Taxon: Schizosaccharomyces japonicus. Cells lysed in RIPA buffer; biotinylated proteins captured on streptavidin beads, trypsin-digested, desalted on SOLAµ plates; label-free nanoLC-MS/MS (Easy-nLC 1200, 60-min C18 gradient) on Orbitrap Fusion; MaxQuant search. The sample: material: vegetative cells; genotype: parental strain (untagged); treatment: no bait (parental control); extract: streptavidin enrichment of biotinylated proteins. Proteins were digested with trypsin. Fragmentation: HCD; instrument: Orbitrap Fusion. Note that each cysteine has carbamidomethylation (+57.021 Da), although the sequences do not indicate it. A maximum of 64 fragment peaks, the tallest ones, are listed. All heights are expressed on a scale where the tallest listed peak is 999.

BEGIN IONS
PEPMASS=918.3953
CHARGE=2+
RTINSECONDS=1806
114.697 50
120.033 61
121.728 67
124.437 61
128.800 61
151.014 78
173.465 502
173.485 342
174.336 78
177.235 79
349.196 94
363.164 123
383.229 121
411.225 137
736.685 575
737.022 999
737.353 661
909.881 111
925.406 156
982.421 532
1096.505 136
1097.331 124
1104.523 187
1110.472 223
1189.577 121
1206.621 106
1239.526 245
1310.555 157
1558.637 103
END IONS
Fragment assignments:
925.406	y8
982.421	y9 +G
1110.472	y10 +Q
1239.526	y11 +E
1310.555	y12 +A
363.164	b3 +TNF
909.881	precursor-NH3++
Top candidate: TNFYAEQGGQEYDTGR 90%
Formula: C78H110N22O30
Calculated monoisotopic mass: 1834.7758 Da
Bonds covered: 6 of 15
Protein's organism: Schizosaccharomyces japonicus
Order not shown by the fragments: T1-F3, G9-R16